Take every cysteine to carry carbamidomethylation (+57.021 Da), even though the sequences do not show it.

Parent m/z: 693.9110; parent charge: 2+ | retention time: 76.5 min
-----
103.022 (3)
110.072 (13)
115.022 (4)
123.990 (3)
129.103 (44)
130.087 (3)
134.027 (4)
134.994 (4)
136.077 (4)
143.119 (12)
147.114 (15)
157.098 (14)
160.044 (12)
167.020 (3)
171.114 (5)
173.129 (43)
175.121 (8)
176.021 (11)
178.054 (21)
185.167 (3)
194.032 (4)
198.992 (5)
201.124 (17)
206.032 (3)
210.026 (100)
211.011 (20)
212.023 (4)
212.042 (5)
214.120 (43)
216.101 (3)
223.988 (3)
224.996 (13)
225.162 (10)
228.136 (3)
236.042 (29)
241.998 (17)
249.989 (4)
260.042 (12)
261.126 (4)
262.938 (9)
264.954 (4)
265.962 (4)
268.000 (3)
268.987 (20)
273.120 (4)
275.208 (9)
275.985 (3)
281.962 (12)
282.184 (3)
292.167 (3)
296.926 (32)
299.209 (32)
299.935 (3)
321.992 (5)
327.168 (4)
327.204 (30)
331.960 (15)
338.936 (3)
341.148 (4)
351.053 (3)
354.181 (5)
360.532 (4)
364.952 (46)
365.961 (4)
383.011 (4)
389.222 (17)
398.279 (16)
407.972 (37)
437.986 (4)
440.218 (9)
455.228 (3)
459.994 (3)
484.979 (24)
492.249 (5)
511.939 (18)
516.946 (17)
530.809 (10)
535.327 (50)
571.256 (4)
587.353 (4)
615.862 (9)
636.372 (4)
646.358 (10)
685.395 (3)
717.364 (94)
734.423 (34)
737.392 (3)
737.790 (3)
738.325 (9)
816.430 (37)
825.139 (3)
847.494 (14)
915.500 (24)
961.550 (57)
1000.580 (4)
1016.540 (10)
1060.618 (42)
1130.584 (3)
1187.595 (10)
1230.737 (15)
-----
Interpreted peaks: 147.114 (y1 +K) | 275.208 (y2 +K) | 535.327 (y4 +PY) | 734.423 (y6 +AQ) | 961.550 (y8 +NI) | 1060.618 (y9 +V) | 530.809 (y9++) | 587.353 (y10++ +L) | 1230.737 (y11 +G) | 615.862 (y11++) | 157.098 (b2 +GV) | 214.120 (b3 +G) | 327.204 (b4 +L) | 130.087 (y1-NH3) | 646.358 (y5-NH3) | 636.372 (b7-NH3) | 129.103 (a2) | 299.209 (a4) | 685.395 (p-NH3++) | 389.222 (int PYK) | 136.077 (imm Y)
Best hit: GVGLVNIAQPYKK
P(correct): 99%
Mass error: +3.1 ppm
Share of listed intensity explained: 32%
Backbone bonds with an ion: 8 of 12
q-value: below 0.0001
Probable co-eluting peptide: SLGNTVVPQDVMK/2 at m/z 694.37, with 201.124 (b2) | 492.249 (y4) | 717.364 (y6) | 816.430 (y7) | 915.500 (y8) | 1130.584 (y10)

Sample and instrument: Protein digestion was performed with trypsin. Analysis was carried out on Q Exactive.